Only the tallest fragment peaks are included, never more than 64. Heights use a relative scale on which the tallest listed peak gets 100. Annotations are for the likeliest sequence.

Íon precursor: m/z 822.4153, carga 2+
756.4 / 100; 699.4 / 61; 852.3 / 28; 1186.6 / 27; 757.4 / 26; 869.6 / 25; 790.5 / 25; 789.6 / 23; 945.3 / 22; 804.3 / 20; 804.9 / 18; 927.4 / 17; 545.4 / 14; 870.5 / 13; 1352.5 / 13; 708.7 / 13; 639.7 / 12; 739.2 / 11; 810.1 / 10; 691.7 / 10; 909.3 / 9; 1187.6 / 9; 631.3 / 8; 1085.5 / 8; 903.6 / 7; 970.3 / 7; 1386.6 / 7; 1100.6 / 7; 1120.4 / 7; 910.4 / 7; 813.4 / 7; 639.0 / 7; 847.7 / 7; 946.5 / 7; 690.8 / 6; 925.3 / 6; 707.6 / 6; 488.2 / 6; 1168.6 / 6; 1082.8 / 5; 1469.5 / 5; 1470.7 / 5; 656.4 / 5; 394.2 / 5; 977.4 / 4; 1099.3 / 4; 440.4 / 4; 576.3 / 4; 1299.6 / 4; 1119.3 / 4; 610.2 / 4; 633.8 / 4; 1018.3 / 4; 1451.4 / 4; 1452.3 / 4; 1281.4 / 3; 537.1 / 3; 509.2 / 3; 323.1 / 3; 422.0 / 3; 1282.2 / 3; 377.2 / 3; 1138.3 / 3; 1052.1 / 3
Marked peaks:
- 488.2: y4+
- 699.4: y7+ +PGG
- 756.4: y8+ +G
- 869.6: y9+ +L
- 1186.6: y12+ +SET
- 945.3: b9+
- 1299.6: b13+
- 1168.6: y12-H2O+
- 440.4: b4-H2O+
- 656.4: b6-H2O+
- 927.4: b9-H2O+
- 1352.5: b14-H2O+
- 545.4: y5+ or b5+
- 813.4: p-H2O++
- 946.5: b9+ M+1
- 1187.6: y12+ M+1
Proposed peptide: EQTVSETLGPGGE(me)AVR
Reliability: 90%
Mods: methylation on E13; Calculated mass: 1642.8162 Da; Error: -0.1 ppm; Backbone bonds with an ion: 6 of 15; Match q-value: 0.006; Precursor neutral mass: 1642.816 Da

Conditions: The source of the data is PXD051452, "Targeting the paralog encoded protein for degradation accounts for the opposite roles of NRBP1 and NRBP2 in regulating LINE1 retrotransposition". Species sampled: Homo sapiens. Conditions of this sample: strain: MCF-7; material: cells; extract: immunoprecipitate, in-gel trypsin digest. enzyme=trypsin. MS2 resolution: low (0.5 m/z tolerance).